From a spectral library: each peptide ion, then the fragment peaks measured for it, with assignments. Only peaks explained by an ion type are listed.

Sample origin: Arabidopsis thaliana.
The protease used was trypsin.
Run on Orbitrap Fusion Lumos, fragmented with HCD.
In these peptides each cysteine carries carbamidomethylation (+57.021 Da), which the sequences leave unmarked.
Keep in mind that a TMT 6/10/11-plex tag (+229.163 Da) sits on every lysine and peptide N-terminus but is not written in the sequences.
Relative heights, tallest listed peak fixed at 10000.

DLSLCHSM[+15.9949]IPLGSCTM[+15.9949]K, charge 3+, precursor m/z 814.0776
    110.071|1810 <imm. H>
    230.170|2177 <whole tag>
    376.276|1348 <y1>
    478.247|2290 <b6²⁺>
    512.758|3982 <b7-H2O²⁺>
    521.764|6650 <b7²⁺>
    537.794|1035 <y8-CH4SO²⁺>
    545.314|935 <b3>
    569.793|1567 <y8²⁺>
    586.276|5415 <b8-H2O²⁺>
    595.281|6709 <b8²⁺>
    651.823|2042 <b9²⁺>
    658.398|1774 <b4>
    790.433|1031 <a5>
    792.744|688 <precursor-CH4SO³⁺>
    807.425|920 <y5-CH4SO>
    818.428|4260 <b5>
    864.446|2793 <y6-CH4SO>
    928.444|1724 <y6>
    955.488|1038 <b6>
    977.528|1169 <y7-CH4SO>
    1042.522|826 <b7>
    1074.581|10000 <y8-CH4SO>
    1138.580|4824 <y8>
    1189.555|765 <b8>
Posterior probability: 99%

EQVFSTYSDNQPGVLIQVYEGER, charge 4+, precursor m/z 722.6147
    120.081|4575 <imm. F>
    136.076|5371 <imm. Y>
    155.081|1515 <int(PG)>
    175.119|1636 <y1>
    230.170|1084 <whole tag>
    254.150|2749 <int(PGV)>
    361.183|3083 <y3>
    367.234|1801 <int(PGVL)>
    431.707|1136 <y7-H2O²⁺>
    487.272|4399 <b2>
    490.226|1837 <y4>
    558.345|1370 <a3>
    586.340|10000 <b3>
    653.290|8120 <y5>
    733.409|6245 <b4>
    752.358|5801 <y6>
    802.431|2072 <b5-H2O>
    820.440|2942 <b5>
    863.393|1571 <y7-NH3>
    880.417|8447 <y7>
    903.478|4419 <b6-H2O>
    921.489|4014 <b6>
    993.501|4888 <y8>
    1084.552|1360 <b7>
    1106.585|3787 <y9>
    1262.672|975 <y11>
    1286.612|1143 <b9>
    1359.727|4817 <y12>
    1528.712|1512 <b11>
Posterior probability: 99%

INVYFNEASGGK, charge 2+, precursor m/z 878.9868
    230.171|10000 <whole tag>
    315.260|3477 <a1>
    343.255|4036 <b1>
    376.277|1520 <y1>
    429.304|586 <a2>
    433.298|1547 <y2>
    457.298|6864 <b2>
    490.320|2952 <y3>
    528.372|4010 <a3>
    556.367|5878 <b3>
    577.352|3627 <y4>
    648.389|4122 <y5>
    691.435|1233 <a4>
    719.430|4344 <b4>
    759.420|572 <y6-H2O>
    777.431|1846 <y6>
    866.499|2355 <b5>
    869.984|1181 <precursor-H2O²⁺>
    870.476|3158 <precursor-NH3²⁺>
    891.474|3386 <y7>
    980.541|1560 <b6>
    1038.543|4885 <y8>
    1081.588|643 <a7>
    1109.582|2042 <b7>
    1180.620|1402 <b8>
    1201.605|4937 <y9>
    1267.649|849 <b9>
    1300.668|881 <y10>
    1414.714|2622 <y11>
Posterior probability: 99%

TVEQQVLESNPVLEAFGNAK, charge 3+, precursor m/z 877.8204
    169.133|2544 <int(PV-CO)>
    197.128|2335 <int(PV)>
    230.170|2086 <whole tag>
    243.134|2452 <int(LE)>
    310.213|1149 <int(PVL)>
    376.276|4873 <y1>
    430.287|1495 <b2>
    439.256|1342 <int(PVLE)>
    447.314|2805 <y2>
    559.330|2952 <b3>
    561.357|2812 <y3>
    618.379|9712 <y4>
    687.388|2568 <b4>
    765.447|7578 <y5>
    815.448|8794 <b5>
    836.485|5239 <y6>
    914.516|10000 <b6>
    965.527|4448 <y7>
    1027.600|4780 <b7>
    1078.611|3950 <y8>
    1156.643|3748 <b8>
    1225.665|1150 <b9-H2O>
    1243.675|2075 <b9>
    1274.731|2391 <y10>
    1339.708|1510 <b10-H2O>
    1340.700|1709 <b10-NH3>
    1357.717|4639 <b10>
Posterior probability: 99%